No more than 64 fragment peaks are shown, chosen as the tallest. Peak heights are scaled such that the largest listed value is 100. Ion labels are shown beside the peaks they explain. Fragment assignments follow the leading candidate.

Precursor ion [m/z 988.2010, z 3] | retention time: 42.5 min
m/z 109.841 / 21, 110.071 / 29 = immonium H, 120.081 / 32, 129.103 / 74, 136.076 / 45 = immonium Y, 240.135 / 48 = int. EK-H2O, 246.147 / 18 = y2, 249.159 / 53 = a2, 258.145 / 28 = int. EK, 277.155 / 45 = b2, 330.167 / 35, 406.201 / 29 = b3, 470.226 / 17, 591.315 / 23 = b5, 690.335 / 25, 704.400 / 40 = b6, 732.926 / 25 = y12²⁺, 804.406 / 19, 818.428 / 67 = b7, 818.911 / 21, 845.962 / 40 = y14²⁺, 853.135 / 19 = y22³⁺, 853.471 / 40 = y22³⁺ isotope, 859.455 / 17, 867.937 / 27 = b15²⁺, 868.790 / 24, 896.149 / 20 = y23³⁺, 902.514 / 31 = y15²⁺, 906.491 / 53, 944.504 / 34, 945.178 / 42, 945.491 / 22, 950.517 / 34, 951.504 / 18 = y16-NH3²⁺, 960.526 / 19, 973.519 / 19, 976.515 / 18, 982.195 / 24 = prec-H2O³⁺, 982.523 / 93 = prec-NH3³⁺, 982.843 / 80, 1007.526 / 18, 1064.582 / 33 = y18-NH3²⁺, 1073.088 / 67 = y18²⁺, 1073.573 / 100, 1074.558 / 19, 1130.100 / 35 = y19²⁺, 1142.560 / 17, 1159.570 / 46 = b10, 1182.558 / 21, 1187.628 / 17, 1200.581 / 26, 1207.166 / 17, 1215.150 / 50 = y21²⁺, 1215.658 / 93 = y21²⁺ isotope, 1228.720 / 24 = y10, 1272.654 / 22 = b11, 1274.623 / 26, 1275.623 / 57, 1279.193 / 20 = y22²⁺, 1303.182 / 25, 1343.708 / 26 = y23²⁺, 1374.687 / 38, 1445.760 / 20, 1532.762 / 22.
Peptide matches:
1. YLEKGLNPEDLPEHVEELKEKILNL (good)
Modified residues: none
Theoretical neutral mass: 2961.5699 Da
Mass error: +3.8 ppm
Cleavages seen: 11 of 24
Species: Methanococcus maripaludis
Measured neutral mass: 2961.581 Da

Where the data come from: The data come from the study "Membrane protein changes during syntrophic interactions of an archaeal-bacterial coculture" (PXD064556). Species in the dataset: Nitratidesulfovibrio vulgaris str. Hildenborough and Methanococcus maripaludis S2. Recorded for this sample: treatment: monoculture; material: whole cells; medium: CCMA medium, anaerobic, 37 °C; time: stationary phase. Digestion enzyme: trypsin. Instrument used: Orbitrap Exploris 480. Fragmentation used: HCD.